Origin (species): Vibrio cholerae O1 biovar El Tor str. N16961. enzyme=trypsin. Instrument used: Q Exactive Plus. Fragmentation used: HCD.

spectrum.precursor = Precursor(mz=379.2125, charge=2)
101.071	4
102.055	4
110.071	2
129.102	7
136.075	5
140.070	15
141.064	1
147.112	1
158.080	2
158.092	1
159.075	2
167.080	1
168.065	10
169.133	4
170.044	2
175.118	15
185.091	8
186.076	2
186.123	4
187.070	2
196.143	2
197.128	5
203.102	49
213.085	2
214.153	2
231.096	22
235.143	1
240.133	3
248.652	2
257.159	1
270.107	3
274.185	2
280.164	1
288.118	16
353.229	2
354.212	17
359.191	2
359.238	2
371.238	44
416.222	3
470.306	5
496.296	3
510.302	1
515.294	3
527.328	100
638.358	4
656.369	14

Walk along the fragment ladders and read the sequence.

The 2+ precursor ion, m/z 379.2125, has neutral mass 756.410 Da.

y series, read from the C-terminus, beginning at water plus a proton (19.018):
y1 175.118: +156.100 = R
y2 274.185: +99.067 = V
y3 371.238: +97.053 = P
y4 470.306: +99.068 = V
y5 527.328: +57.022 = G
y6 656.369: +129.041 = E
How far from the last y ion to MH+? 101.05 = T

b series, reading in from the N-terminus, initial value a proton (1.007):
b2 231.096: +230.089 = perhaps E + T (order unknown)
b3 288.118: +57.022 = G

Peptide match TEGVPVR; calc. mass 756.413 Da.

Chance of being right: 99%
Matched peaks:
m/z 527.328: y5+
m/z 203.102: a2+
m/z 371.238: y3+
m/z 231.096: b2+
m/z 354.212: y3-NH3+
m/z 288.118: b3+
m/z 175.118: y1+
m/z 656.369: y6+
m/z 470.306: y4+
m/z 197.128: internal VP
m/z 102.055: imm E
m/z 638.358: y6-H2O+
m/z 169.133: internal VP-CO
m/z 270.107: b3-H2O+
m/z 159.075: internal EG-CO
m/z 353.229: y3-H2O+
m/z 187.070: internal EG
m/z 274.185: y2+
m/z 213.085: b2-H2O+
m/z 510.302: y5-NH3+
m/z 257.159: y2-NH3+
m/z 158.092: y1-NH3+